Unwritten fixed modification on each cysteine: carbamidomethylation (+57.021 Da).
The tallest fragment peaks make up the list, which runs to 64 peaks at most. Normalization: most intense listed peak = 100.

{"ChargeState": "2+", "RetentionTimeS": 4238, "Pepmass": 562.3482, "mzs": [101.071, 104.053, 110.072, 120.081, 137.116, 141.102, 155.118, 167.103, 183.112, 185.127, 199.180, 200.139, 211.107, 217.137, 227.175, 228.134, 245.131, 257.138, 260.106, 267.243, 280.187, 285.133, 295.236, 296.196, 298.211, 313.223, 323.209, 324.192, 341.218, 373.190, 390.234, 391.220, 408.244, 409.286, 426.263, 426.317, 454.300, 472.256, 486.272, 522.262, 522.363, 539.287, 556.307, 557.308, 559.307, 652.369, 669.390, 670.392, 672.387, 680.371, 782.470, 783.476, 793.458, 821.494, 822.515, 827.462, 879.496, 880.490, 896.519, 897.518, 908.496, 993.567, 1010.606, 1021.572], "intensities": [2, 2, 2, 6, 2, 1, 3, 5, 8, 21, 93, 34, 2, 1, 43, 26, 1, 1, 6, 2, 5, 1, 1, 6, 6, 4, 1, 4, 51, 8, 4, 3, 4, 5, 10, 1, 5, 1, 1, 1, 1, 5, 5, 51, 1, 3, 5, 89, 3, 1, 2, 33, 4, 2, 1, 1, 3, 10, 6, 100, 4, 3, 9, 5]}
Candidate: LLNILMQLR(+10) [99%]
Elemental formula: C44[13C]6H92N10[15N]4O12S; Theoretical neutral mass: 1122.6823 Da; Mass error: -0.4 ppm; Share of listed intensity explained: 82%; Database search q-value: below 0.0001; Observed mass: 1122.682 Da
Peak annotations:
mz,ion
185.13,y1
298.21,y2
557.31,y4
670.39,y5
783.48,y6
897.52,y7
1010.61,y8
227.18,b2
341.22,b3
454.30,b4
880.49,y7-NH3
323.21,b3-H2O
324.19,b3-NH3
199.18,a2
313.22,a3
200.14,internal LN-CO
217.14,internal LM-CO
228.13,internal LN
245.13,internal LM
260.11,internal MQ
373.19,internal LMQ
472.26,internal NILM
486.27,internal ILMQ
101.07,Q immonium
104.05,M immonium

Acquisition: Source species: Homo sapiens. Sample conditions: strain: HEK293T; material: nuclear extract pull-down; extract: mononucleosome pull-down, in-gel digest; bait: H2AK119ub1 mononucleosome and unmodified H2A mononucleosome mixed. Protein cleavage by trypsin. Instrument used: Q Exactive. Fragmentation used: HCD.